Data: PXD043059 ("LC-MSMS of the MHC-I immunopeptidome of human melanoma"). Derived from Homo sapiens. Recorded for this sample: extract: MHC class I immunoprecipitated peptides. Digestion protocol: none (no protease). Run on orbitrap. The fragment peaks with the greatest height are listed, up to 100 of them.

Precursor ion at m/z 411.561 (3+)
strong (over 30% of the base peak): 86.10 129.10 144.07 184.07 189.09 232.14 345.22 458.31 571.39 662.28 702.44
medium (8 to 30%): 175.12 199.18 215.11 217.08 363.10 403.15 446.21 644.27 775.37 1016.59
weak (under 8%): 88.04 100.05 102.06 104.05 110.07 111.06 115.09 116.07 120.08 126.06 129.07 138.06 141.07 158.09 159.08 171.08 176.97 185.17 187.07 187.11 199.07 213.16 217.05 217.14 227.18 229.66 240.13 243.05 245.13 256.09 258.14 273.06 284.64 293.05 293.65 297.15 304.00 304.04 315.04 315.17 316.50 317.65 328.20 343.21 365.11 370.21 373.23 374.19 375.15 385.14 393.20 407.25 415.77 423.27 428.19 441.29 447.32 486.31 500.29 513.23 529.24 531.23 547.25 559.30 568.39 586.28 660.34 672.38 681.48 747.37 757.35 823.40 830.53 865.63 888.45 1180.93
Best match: DTGEKMILIGR [0.99]
Molecular formula: C52H93N15O17S | Monoisotopic mass: 1231.6595 Da | Share of listed intensity explained: 75% | Cleavages seen: 8 of 10 | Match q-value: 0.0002 | From protein: Sideroflexin-1 (SFXN1, Q9H9B4) | Observed mass: 1231.661 Da | Order not shown by the fragments: D1-T2, G3-E4
Fragment assignments:
* 86.10 = immonium L/I
* 345.22 = y3+
* 458.31 = y4+
* 232.14 = y2+
* 702.44 = y6+
* 189.09 = a2+
* 571.39 = y5+
* 662.28 = b6+
* 175.12 = y1+
* 775.37 = b7+
* 644.27 = b6-H2O+
* 1016.59 = y9+
* 217.08 = b2+
* 215.11 = y2-NH3+
* 199.18 = internal IL-CO
* 403.15 = b4+
* 446.21 = internal GEKM
* 757.35 = b7-H2O+
* 104.05 = immonium M
* 415.77 = y7++
* 158.09 = y1-NH3+
* 88.04 = a1+
* 830.53 = y7+
* 240.13 = internal EK-H2O
* 328.20 = y3-NH3+
* 315.17 = internal GEK
* 159.08 = internal TG
* 187.07 = internal GE
* 227.18 = internal IL
* 373.23 = internal KMI
* 256.09 = b3-H2O+
* 199.07 = b2-H2O+
* 343.21 = y6-NH3++
* 141.07 = internal TG-H2O
* 747.37 = a7+
* 513.23 = b5-H2O+
* 385.14 = b4-H2O+
* 297.15 = internal GEK-H2O
* 375.15 = a4+
* 245.13 = internal MI
* 888.45 = b8+
* 441.29 = y4-NH3+
* 229.66 = y4++
* 486.31 = internal KMIL
* 407.25 = y7-NH3++
* 217.14 = internal MI-CO
* 102.06 = immonium E
* 258.14 = internal EK
* 500.29 = y9-NH3++